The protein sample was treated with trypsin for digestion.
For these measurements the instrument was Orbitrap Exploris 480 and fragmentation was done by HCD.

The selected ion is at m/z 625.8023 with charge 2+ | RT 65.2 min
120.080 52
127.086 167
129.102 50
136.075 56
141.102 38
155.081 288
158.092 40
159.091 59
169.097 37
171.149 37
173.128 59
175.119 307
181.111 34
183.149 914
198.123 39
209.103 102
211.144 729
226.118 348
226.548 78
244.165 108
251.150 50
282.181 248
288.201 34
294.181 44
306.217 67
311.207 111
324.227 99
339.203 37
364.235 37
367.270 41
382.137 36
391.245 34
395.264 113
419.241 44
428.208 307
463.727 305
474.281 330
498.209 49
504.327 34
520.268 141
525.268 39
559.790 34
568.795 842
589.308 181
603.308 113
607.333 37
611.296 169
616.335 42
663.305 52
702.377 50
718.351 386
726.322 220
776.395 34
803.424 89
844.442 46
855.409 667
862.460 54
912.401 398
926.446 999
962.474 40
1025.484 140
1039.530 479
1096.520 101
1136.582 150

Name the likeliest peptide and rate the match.
GPALWDIYC[+57.0215]R
Match confidence: confident, 99%
Other candidates: none

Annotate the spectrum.
y1 at 175.119, y3 at 498.209, y4 at 611.296, y5 at 726.322, y6 at 912.401, y7 at 1025.484, y8 at 1096.520, b2 at 155.081, b3 at 226.118, b4 at 339.203, y1-NH3 at 158.092, a2 at 127.086, a3 at 198.123, a4 at 311.207, int. PAL at 282.181, immonium Y at 136.075, immonium W at 159.091

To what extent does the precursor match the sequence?
Calculation gives m/z 625.8030, hence an error of -1.1 ppm.

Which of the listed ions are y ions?
y1, y3, y4, y5, y6, y7 and y8.

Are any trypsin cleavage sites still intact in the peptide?
No missed cleavages.